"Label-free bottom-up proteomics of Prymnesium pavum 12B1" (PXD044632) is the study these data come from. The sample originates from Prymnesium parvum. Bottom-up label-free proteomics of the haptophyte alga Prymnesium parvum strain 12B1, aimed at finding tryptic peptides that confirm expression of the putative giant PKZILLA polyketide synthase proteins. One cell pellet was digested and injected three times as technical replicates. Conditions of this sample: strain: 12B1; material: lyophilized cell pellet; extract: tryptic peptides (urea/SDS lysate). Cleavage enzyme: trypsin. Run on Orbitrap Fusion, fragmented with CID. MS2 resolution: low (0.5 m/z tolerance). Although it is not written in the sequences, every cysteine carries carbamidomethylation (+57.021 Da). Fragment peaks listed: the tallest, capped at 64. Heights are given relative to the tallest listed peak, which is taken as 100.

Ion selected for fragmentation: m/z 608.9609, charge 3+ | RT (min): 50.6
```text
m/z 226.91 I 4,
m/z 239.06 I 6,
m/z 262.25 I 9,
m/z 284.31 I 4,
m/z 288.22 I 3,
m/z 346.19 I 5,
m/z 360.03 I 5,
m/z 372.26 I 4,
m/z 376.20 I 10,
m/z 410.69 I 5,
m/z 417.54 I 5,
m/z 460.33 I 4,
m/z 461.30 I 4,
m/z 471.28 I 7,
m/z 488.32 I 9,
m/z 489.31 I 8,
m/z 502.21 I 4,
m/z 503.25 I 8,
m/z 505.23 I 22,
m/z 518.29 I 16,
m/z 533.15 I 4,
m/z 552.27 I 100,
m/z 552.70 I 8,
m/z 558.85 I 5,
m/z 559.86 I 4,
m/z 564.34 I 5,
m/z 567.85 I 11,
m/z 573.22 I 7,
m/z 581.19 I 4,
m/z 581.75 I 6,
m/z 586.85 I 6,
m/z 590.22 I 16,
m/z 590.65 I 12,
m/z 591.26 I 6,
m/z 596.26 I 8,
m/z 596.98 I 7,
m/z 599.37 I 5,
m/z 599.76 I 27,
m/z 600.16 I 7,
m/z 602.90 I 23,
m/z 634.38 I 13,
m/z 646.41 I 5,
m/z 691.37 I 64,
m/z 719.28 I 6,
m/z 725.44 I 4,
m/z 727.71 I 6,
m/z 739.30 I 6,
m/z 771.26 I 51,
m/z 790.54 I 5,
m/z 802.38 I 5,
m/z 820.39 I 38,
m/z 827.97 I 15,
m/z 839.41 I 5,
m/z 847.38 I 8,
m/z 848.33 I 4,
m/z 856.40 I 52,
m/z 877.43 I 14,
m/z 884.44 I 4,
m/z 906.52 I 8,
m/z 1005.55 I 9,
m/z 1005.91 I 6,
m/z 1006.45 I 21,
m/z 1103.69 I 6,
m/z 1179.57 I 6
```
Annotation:
y2+	262.25
b3+	284.31
y6++	346.19
b7++	372.26
y3+	376.20
y7++	410.69
y8++	460.33
y4-NH3+	488.32
b9++	503.25
y4+	505.23
b5+	518.29
y14+++	552.27
b10++	567.85
y10++	590.22
b11++	596.26
y5+	634.38
b6+	646.41
y6+	691.37
y13++	771.26
y7-H2O+	802.38
y7+	820.39
y14++	827.97
y15++	856.40
b8+	906.52
b9+	1005.55
y10+	1179.57
Top candidate: IGLSM[+15.9949]KPYVEGEENSR
How sure: 0.99
PTMs: oxidation on M5 | Molecular formula: C77H125N21O28S | Calculated monoisotopic mass: 1823.8724 Da | Backbone bonds with an ion: 13 of 15 | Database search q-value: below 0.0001 | From protein: S1 motif domain-containing protein (AB1Y20_008465, A0AB34IUL3) | Location: 245-260 | Organism: Prymnesium parvum | Neutral mass: 1823.861 Da